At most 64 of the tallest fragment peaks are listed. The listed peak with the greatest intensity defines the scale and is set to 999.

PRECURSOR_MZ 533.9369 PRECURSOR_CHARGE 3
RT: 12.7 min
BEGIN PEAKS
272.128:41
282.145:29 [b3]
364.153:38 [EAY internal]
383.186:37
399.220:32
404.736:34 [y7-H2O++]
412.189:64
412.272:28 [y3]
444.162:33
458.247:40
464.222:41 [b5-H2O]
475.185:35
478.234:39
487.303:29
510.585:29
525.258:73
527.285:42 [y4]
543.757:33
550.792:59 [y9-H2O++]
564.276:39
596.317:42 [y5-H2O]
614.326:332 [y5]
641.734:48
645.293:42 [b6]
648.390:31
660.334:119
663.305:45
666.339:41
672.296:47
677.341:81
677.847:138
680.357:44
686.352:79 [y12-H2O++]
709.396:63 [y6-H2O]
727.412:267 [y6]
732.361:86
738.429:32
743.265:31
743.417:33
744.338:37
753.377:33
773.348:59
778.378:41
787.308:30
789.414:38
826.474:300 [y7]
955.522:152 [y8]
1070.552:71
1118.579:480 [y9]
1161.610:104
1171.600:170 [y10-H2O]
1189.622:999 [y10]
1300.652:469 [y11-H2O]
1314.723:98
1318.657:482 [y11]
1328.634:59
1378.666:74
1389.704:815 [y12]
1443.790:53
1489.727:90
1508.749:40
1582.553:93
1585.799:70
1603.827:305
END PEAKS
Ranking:
1) (pyro)-EVAEAYEVLSDKHK, probability 0.35
Neutral mass: 1598.789 Da

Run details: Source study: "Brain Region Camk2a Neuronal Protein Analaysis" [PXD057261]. Sample source (organism): Mus musculus. Sample details: extract: BONCAT-labelled protein enrichment (DBCO beads). Cleaved with trypsin. The mass spectrometer used for acquisition was timsTOF Pro.